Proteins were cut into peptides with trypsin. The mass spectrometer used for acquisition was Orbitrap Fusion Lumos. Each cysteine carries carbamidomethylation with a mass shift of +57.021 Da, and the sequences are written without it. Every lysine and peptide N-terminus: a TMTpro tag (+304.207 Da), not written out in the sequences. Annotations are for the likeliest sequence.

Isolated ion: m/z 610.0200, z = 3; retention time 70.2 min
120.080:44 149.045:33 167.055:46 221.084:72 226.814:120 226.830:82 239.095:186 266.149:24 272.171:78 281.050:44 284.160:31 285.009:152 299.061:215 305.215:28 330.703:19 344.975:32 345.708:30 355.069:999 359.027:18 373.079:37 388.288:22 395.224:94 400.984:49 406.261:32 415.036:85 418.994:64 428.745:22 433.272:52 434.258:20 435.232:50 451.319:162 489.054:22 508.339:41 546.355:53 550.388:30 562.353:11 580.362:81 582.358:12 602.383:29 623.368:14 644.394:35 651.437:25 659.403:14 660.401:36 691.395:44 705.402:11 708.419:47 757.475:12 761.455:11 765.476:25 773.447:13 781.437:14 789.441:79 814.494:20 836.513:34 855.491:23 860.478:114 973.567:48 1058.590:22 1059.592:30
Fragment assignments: 451.32 [y1+ +K], 580.36 [y2+ +E], 708.42 [y3+ +Q], 855.49 [y4+ +F], 433.27 [b1+ +Q], 546.36 [b2+ +L], 660.40 [b3+ +N], 789.44 [b4+ +E], 860.48 [b5+ +A], 973.57 [b6+ +L], 562.35 [y2-H2O+], 691.40 [y3-NH3+], 345.71 [y3-H2O++], 120.08 [imm. F], 305.22 [whole tag]
Putative peptide: QLNEALFQEK
Confidence in the match: 99%
PTMs: only the fixed ones
Chemical formula: C70[13C]14H136N16[15N]4O24
Bond coverage: 9 of 9
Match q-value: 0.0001